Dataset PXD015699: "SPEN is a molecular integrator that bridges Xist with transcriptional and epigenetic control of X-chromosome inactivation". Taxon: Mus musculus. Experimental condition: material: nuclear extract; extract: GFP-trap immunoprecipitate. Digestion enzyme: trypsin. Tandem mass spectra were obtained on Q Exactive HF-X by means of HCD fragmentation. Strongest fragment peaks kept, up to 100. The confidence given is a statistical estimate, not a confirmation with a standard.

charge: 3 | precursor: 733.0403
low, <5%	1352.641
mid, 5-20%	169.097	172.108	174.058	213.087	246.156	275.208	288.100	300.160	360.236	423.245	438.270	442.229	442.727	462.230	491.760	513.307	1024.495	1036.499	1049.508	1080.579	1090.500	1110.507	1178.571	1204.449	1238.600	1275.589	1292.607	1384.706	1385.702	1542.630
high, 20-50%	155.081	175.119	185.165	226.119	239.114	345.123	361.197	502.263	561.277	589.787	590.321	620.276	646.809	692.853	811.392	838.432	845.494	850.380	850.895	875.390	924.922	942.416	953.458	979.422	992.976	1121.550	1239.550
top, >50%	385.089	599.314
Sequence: KGGPEEAGESPAELAALKESAR
Certainty: 90%
Molecular formula: C92H153N27O35
Backbone bonds with an ion: 8 of 21
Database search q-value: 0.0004
Protein match: RE1-silencing transcription factor (Rest, Q8VIG1)
Labelled peaks: 169.097 b2-NH3, 175.119 y1, 226.119 b3-NH3, 246.156 y2, 423.245 y8++, 462.230 y4, 590.321 y5, 620.276 b13++, 942.416 b10, 1110.507 b12, 1239.550 b13, 1352.641 b14